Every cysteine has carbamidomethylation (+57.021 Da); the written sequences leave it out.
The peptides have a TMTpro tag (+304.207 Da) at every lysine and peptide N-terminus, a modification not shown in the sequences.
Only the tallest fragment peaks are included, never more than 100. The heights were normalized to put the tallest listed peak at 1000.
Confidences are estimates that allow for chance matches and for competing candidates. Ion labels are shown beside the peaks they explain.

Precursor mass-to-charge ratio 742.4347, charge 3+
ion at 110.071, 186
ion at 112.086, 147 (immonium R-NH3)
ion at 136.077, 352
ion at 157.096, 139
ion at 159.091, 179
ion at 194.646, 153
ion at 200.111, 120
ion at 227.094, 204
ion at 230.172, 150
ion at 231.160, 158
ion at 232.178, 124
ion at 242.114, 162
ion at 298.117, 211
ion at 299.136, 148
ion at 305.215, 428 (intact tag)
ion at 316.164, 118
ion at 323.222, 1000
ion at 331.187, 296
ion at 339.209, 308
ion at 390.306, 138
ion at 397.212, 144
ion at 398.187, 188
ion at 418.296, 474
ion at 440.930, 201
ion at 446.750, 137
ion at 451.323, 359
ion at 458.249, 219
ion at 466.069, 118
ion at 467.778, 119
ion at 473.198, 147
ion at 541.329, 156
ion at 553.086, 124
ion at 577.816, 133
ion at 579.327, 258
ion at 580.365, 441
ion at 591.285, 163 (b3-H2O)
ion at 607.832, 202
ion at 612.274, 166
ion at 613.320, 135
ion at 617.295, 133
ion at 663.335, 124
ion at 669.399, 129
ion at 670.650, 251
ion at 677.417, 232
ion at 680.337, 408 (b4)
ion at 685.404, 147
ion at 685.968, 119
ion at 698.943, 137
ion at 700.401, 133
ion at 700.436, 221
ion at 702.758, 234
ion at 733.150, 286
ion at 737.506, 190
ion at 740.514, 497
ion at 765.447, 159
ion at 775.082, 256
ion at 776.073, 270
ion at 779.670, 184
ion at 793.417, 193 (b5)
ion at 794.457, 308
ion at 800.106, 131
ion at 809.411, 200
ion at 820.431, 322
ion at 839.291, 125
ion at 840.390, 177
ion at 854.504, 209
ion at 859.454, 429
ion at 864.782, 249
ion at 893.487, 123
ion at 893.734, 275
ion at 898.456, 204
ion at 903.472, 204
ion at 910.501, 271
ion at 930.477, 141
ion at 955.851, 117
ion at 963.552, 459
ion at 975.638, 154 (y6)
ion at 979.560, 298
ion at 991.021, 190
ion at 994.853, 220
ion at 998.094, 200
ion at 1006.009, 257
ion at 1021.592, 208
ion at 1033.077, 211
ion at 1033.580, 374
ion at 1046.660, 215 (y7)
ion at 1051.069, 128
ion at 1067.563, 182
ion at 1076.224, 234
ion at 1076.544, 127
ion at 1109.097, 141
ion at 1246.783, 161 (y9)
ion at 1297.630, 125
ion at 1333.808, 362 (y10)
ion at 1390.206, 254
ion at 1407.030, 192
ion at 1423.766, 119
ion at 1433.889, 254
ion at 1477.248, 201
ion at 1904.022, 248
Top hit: CGSALVSSLATGLKPR, high
Mods: only the fixed ones; Share of listed intensity explained: 10%

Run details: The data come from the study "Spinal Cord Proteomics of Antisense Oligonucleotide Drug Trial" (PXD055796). Source species: Homo sapiens. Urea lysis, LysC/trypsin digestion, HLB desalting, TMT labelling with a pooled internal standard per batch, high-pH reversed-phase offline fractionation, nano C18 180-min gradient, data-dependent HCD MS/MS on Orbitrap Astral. Conditions of this sample: run type: fraction series; material: spinal cord tissue; extract: high-pH reversed-phase peptide fraction; fraction: 43. Proteins were subjected to digestion with trypsin. Run on Orbitrap Astral, fragmented with HCD.